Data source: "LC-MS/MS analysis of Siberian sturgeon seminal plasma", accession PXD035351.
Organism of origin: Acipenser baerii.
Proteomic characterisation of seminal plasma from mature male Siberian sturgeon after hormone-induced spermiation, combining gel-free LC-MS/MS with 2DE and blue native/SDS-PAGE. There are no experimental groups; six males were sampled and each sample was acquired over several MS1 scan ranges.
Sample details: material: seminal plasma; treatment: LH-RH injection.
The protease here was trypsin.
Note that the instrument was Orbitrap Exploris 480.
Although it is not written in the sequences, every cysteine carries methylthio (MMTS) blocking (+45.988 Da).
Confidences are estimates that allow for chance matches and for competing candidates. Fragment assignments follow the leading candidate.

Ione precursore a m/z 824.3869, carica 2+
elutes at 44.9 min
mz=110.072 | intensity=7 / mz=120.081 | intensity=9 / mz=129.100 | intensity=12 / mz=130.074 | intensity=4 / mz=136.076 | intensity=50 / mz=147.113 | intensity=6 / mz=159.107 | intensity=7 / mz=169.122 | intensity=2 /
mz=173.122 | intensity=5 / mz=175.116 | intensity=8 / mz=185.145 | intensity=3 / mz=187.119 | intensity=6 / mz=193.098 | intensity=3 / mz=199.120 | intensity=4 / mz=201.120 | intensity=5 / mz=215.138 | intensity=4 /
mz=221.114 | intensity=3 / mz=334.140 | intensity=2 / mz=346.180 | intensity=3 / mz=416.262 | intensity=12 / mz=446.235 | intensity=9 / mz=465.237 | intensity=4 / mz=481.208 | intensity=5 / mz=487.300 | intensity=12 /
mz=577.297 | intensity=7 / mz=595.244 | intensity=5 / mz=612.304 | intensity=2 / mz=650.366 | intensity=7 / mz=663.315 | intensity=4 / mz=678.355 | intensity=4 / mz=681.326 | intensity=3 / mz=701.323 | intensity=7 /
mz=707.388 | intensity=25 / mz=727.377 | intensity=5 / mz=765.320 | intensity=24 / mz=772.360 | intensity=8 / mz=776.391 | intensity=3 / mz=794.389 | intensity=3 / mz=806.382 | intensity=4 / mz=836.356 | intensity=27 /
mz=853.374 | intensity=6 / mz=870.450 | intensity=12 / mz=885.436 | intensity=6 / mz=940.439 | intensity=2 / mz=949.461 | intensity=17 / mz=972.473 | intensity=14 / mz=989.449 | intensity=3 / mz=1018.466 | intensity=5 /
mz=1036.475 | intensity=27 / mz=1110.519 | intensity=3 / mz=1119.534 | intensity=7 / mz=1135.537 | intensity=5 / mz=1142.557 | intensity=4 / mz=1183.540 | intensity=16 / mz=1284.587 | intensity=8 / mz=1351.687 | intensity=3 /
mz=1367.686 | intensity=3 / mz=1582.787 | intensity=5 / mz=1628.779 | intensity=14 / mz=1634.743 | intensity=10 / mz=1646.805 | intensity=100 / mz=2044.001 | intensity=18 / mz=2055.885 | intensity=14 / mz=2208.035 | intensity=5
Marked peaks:
y1+ +R 175.116
y6+ 765.320
y7+ +A 836.356
y9+ +SL 1036.475
y10+ +F 1183.540
y11+ +T 1284.587
b2+ +LS 201.120
b4+ +YT 465.237
b5+ +F 612.304
y6-CH4SO+ 701.323
y7-CH4SO+ 772.360
y8-CH4SO+ 885.436
y9-CH4SO+ 972.473
y9-H2O+ 1018.466
b3-H2O+ 346.180
b6-H2O+ 681.326
immonium F 120.081
immonium Y 136.076
Proposed peptide: LSYTFSLAGEQEM[+15.9949]R
Confidence: 99%
Mods: oxidation on M13; Formula: C71H110N18O25S; Calculated monoisotopic mass: 1646.7610 Da; Precursor error: -1.1 ppm; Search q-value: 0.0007; Protein: Alpha-2-macroglobulin-like protein 1 isoform X1 (A2ML1, A0AAD8CDQ7); Position in protein: 1156-1169; Observed mass: 1646.759 Da; Peptide ends: one end was not made by the enzyme; Order taken from the database: L1-S2, S6-L7, G9-M13